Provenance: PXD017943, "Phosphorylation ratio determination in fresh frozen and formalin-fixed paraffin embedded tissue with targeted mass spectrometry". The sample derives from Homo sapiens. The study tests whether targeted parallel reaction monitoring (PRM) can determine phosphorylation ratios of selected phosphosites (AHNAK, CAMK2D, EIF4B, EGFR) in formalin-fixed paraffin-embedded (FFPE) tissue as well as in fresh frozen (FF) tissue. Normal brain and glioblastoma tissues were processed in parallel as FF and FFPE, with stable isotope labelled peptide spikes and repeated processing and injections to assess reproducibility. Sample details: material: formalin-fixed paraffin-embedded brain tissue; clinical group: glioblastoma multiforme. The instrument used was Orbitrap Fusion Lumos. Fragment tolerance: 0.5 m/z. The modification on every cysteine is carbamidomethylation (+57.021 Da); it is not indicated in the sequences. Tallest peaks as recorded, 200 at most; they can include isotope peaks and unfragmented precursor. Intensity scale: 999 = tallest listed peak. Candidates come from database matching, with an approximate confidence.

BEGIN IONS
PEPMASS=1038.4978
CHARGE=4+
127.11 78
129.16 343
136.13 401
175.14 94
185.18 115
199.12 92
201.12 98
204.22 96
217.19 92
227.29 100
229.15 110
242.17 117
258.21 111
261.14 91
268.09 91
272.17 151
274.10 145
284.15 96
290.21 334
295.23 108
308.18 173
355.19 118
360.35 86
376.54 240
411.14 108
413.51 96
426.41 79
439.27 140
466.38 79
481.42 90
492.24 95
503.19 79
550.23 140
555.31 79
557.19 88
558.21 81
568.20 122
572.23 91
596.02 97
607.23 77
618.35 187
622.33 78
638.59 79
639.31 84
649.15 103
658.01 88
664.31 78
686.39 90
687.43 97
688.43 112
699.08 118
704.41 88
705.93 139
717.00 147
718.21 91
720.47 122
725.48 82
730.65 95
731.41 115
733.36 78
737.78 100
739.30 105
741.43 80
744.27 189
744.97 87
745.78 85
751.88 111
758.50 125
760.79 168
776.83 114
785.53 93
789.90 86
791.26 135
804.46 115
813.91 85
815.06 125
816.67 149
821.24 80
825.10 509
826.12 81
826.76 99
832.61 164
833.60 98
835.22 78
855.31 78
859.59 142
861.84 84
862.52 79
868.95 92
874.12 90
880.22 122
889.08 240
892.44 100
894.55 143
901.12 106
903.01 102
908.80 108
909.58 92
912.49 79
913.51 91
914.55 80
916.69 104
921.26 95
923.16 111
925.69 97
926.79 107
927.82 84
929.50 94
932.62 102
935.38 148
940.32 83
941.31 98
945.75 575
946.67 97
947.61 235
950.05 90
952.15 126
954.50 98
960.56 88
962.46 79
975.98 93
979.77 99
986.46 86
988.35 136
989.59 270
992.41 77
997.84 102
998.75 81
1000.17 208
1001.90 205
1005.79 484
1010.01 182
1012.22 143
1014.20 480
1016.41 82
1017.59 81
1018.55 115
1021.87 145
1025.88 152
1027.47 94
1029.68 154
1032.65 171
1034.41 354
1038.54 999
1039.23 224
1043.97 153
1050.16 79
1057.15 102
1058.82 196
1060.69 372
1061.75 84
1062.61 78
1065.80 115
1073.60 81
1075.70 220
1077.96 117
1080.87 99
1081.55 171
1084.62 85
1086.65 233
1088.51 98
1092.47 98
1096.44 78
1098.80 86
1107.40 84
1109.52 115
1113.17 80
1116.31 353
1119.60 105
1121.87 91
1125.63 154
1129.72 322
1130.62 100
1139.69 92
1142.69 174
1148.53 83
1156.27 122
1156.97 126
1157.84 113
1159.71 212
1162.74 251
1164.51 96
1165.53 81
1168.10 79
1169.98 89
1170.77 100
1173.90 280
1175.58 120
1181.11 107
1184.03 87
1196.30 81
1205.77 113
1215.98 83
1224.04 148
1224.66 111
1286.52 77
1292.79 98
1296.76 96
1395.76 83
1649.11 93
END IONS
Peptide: GSYMEVEDNRS(ph)QVETDDLILKPGVVHVIDVDRGEEK
ID confidence: 0.80
Alternative assignments: GSYMEVEDNRSQVET(ph)DDLILKPGVVHVIDVDRGEEK, probability 0.10; GS(ph)YMEVEDNRSQVETDDLILKPGVVHVIDVDRGEEK, probability 0.05
Positional isomers that this scan does not fully resolve.
Protein match: Aquaporin-4 (AQP4, P55087) | Location: 275-310 | Taxon: Homo sapiens | Measured neutral mass: 4149.962 Da
Interpreted peaks (first sequence):
129.16 → y1-18
136.13 → imm Y
290.21 → b3-18
308.18 → b3
439.27 → b4
568.20 → b5
618.35 → y5
733.36 → y6
825.10 → y15^2
832.61 → y7
833.60 → y7+i
889.08 → y16^2
945.75 → y17^2
947.61 → y8
1001.90 → y18^2
1014.20 → parent-98^4
1034.41 → parent-18^4
1058.82 → y19^2
1060.69 → y9
1061.75 → y9+i
1116.31 → y20^2
1159.71 → y10
1173.90 → y21^2
1296.76 → y11
1395.76 → y12
1649.11 → y15